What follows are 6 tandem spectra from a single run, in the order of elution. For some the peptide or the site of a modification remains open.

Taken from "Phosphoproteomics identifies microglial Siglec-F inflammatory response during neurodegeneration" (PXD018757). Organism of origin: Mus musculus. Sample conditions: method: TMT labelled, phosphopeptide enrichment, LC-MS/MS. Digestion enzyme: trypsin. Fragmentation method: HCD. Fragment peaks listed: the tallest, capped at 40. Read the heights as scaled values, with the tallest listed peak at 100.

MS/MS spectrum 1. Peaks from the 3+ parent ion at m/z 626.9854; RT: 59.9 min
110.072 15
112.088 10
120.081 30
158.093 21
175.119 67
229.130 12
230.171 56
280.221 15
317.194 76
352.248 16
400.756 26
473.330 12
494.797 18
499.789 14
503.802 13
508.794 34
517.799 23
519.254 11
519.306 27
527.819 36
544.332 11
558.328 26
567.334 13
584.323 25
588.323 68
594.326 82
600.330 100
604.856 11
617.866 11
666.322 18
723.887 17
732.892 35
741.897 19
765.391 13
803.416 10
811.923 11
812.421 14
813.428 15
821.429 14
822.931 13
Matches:
#1 [+229.1629]-K[+229.1629]GSS[+79.9663]SEVFSDAAR, 55%
#2 [+229.1629]-K[+229.1629]GS[+79.9663]SSEVFSDAAR, 40%
#3 [+229.1629]-K[+229.1629]GSSS[+79.9663]EVFSDAAR, 5%
Interpreted peaks (best match):
m/z 112.088: immonium R-17
m/z 120.081: immonium F
m/z 158.093: y1-17
m/z 175.119: y1
m/z 229.130: y2-17
m/z 230.171: whole tag
m/z 317.194: y3
m/z 400.756: b4-98^2
m/z 508.794: b6-98^2
m/z 519.254: y5
m/z 558.328: b7-98^2
m/z 594.326: precursor-98^3
m/z 666.322: y6
m/z 732.892: b10-98^2
m/z 765.391: y7

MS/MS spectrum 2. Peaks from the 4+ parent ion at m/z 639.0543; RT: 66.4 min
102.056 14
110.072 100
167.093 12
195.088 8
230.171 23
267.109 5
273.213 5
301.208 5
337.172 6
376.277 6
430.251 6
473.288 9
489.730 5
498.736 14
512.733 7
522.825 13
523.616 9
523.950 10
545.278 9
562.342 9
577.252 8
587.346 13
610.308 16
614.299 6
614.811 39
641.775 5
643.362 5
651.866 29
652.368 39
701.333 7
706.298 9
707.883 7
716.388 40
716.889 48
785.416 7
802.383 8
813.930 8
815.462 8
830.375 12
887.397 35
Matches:
#1 [+229.1629]-AEDS[+79.9663]SEGHEEEVLGGRGEK[+229.1629], 70%
#2 [+229.1629]-AEDSS[+79.9663]EGHEEEVLGGRGEK[+229.1629], 30%
Interpreted peaks (best match):
m/z 102.056: immonium E
m/z 110.072: immonium H
m/z 167.093: GH-28 internal
m/z 195.088: GH internal
m/z 230.171: whole tag
m/z 267.109: HE internal
m/z 273.213: a1
m/z 301.208: b1
m/z 376.277: y1
m/z 430.251: b2
m/z 473.288: y7^2
m/z 512.733: b8-98^2
m/z 522.825: y8^2
m/z 523.616: y12^3
m/z 523.950: y12^3+i
m/z 545.278: b3
m/z 562.342: y3
m/z 577.252: b9-98^2
m/z 587.346: y9^2
m/z 614.299: b4-98
m/z 641.775: b10-98^2
m/z 651.866: y10^2
m/z 652.368: y10^2+i
m/z 701.333: b5-98
m/z 706.298: b11-98^2
m/z 716.388: y11^2
m/z 716.889: y11^2+i
m/z 815.462: y6-17
m/z 830.375: b6-98
m/z 887.397: b7-98

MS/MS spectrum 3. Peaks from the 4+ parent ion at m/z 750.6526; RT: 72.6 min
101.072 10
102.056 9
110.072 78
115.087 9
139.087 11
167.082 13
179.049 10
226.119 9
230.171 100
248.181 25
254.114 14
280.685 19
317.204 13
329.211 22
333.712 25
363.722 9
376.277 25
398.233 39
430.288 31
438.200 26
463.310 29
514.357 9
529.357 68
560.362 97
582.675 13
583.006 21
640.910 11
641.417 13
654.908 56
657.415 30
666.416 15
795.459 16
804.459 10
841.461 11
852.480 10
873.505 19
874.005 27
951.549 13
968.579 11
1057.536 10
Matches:
#1 [+229.1629]-SLVHEVGK[+229.1629]PPQDVTDDS[+79.9663]PPSK[+229.1629], 98%
Interpreted peaks:
m/z 101.072: immonium Q
m/z 102.056: immonium E
m/z 110.072: immonium H
m/z 226.119: PQ internal
m/z 230.171: whole tag
m/z 280.685: y3^2
m/z 317.204: b1
m/z 329.211: y4^2
m/z 333.712: b4^2
m/z 363.722: y5-98^2
m/z 376.277: y1
m/z 398.233: b5^2
m/z 430.288: b2
m/z 438.200: PPQD internal
m/z 463.310: y2
m/z 514.357: VGK[+229.1629] internal
m/z 529.357: b3
m/z 560.362: y3
m/z 582.675: b12^3
m/z 583.006: b12^3+i
m/z 654.908: b8^2
m/z 657.415: y4
m/z 666.416: b4
m/z 795.459: b5
m/z 841.461: y6-98
m/z 873.505: b12^2
m/z 874.005: b12^2+i
m/z 951.549: b7
m/z 1057.536: y8-98

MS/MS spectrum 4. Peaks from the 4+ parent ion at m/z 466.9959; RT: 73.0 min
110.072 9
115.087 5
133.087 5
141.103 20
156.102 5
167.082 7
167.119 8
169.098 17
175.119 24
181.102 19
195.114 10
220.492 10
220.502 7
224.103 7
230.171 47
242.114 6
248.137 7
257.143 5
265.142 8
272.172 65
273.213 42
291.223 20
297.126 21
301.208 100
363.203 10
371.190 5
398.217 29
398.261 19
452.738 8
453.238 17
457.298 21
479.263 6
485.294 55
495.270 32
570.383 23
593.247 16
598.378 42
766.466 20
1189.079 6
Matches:
#1 [+229.1629]-APSLPAPPPSGAPGS[+79.9663]PR, 99%
Interpreted peaks:
m/z 141.103: PA-28 internal
m/z 167.119: PP-28 internal
m/z 169.098: PA internal
m/z 175.119: y1
m/z 195.114: PP internal
m/z 224.103: PSG-18 internal
m/z 230.171: whole tag
m/z 242.114: PSG internal
m/z 248.137: y5-98^2
m/z 272.172: y2
m/z 273.213: a1
m/z 297.126: y5^2
m/z 301.208: b1
m/z 363.203: PAPP internal
m/z 398.217: y4-98
m/z 398.261: b2
m/z 452.738: y10-98^2
m/z 457.298: a3
m/z 485.294: b3
m/z 495.270: y5-98
m/z 570.383: a4
m/z 593.247: y5
m/z 598.378: b4
m/z 766.466: b6

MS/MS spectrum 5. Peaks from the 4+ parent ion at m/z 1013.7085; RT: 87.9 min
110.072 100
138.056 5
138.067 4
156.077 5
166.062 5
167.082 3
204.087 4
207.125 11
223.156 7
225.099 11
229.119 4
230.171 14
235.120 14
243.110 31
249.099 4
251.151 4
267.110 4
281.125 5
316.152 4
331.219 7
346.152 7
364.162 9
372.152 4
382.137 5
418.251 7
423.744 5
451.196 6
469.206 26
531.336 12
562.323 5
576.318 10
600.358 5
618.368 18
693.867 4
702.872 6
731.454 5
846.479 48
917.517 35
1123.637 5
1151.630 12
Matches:
#1 [+229.1629]-TSLSLDAPHPSS[+79.9663]PNSDNVGQLHIM[+15.9949]DYNETHPEHS, 70%
#2 [+229.1629]-TSLSLDAPHPS[+79.9663]SPNSDNVGQLHIM[+15.9949]DYNETHPEHS, 15%
Interpreted peaks (best match):
m/z 110.072: immonium H
m/z 207.125: PH-28 internal
m/z 223.156: LH-28 internal
m/z 225.099: y2-18
m/z 229.119: LD internal
m/z 230.171: whole tag
m/z 235.120: PH internal
m/z 243.110: y2
m/z 249.099: EH-18 internal
m/z 251.151: LH internal
m/z 267.110: EH internal
m/z 316.152: SLD internal
m/z 331.219: b1
m/z 346.152: HPE-18 internal
m/z 364.162: HPE internal
m/z 372.152: y3
m/z 418.251: b2
m/z 451.196: y4-18
m/z 469.206: y4
m/z 531.336: b3
m/z 576.318: b9^2
m/z 600.358: b4-18
m/z 618.368: b4
m/z 702.872: b12-98^2
m/z 731.454: b5
m/z 846.479: b6
m/z 917.517: b7
m/z 1123.637: a9
m/z 1151.630: b9

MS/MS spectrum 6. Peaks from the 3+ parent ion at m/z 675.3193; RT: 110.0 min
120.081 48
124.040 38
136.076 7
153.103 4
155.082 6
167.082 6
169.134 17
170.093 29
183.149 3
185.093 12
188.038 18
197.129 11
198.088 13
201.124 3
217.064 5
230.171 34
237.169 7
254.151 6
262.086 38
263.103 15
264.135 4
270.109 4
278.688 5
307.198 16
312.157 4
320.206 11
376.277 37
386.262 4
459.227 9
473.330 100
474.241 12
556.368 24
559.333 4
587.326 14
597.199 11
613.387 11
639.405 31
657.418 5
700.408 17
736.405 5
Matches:
#1 [+229.1629]-LEDLDTC[+57.0215]M[+15.9949]M[+15.9949]T[+79.9663]PK[+229.1629], 85%
Interpreted peaks:
m/z 230.171: whole tag
m/z 237.169: y2^2
m/z 278.688: y3-98^2
m/z 376.277: y1
m/z 473.330: y2
m/z 556.368: y3-98
m/z 559.333: a3
m/z 587.326: b3
m/z 700.408: b4